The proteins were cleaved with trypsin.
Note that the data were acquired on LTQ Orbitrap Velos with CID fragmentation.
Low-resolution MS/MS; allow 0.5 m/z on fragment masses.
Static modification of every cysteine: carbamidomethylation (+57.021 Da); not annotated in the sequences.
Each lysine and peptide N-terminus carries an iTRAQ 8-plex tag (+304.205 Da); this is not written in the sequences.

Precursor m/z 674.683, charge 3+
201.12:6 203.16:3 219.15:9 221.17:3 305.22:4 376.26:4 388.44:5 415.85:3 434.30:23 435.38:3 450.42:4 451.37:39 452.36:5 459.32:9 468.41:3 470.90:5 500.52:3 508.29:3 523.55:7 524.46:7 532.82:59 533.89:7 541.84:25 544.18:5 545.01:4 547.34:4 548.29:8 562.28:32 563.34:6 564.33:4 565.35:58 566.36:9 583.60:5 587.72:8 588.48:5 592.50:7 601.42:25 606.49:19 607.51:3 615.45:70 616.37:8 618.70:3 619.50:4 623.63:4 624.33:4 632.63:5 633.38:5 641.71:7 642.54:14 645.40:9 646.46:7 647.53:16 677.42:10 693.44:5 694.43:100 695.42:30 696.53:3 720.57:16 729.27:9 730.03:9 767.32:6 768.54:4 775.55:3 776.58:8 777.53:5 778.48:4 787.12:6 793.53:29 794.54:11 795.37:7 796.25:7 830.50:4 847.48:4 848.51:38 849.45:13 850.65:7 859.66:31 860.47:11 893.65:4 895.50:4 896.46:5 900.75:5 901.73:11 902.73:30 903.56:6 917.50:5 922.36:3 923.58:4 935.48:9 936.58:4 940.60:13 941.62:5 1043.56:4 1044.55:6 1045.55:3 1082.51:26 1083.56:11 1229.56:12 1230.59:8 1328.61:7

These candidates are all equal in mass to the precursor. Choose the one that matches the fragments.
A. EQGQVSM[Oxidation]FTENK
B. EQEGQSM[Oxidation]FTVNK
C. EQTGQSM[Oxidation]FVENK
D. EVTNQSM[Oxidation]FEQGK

EQTGQSM[Oxidation]FVENK (C). Matched fragment ions of the b and y series: 11 for A, 5 for B, 16 for C and 5 for D.

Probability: 99%
Peaks accounted for: 434.30 is b1; 435.38 is b1 isotope; 451.37 is y1; 452.36 is y1 isotope; 459.32 is b6-18(2+); 468.41 is b6(2+); 532.82 is b7-18(2+); 541.84 is b7(2+); 547.34 is y2-18; 562.28 is b2; 563.34 is b2 isotope; 565.35 is y2; 566.36 is y2 isotope; 587.72 is y7(2+); 606.49 is b8-18(2+); 615.45 is b8(2+); 645.40 is b3-18; 677.42 is y3-17; 694.43 is y3; 695.42 is y3 isotope; 720.57 is b10-18(2+) or b4; 729.27 is b10(2+); 775.55 is y4-18; 793.53 is y4; 794.54 is y4 isotope; 830.50 is b5-18; 848.51 is b5; 849.45 is b5 isotope; 917.50 is b6-18; 923.58 is y5-17; 935.48 is b6; 936.58 is b6 isotope; 940.60 is y5; 941.62 is y5 isotope; 1082.51 is b7; 1083.56 is b7 isotope; 1229.56 is b8; 1230.59 is b8 isotope; 1328.61 is b9